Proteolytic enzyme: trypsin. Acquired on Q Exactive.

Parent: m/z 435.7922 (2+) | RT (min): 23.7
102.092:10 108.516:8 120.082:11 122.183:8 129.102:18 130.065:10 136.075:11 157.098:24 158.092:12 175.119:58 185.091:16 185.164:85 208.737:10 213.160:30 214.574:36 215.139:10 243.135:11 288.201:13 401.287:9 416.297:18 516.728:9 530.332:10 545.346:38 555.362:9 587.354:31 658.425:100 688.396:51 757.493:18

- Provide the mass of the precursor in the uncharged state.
  Evaluating 2 × (m/z − 1.00728) gives 869.570 Da.

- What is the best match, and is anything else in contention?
  IVIEIKR, confident

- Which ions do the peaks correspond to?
  y1 175.119
y3 416.297
y4 545.346
y5 658.425
y6 757.493
b2 213.160
y1-NH3 158.092
a2 185.164
IE-CO internal 215.139
IE internal 243.135
Apparently also in the isolation window: SPTGELLR, 2+, precursor 436.75. Ions: b2 185.091, y2 288.201, y3 401.287, y4 530.332, y5 587.354, y6 688.396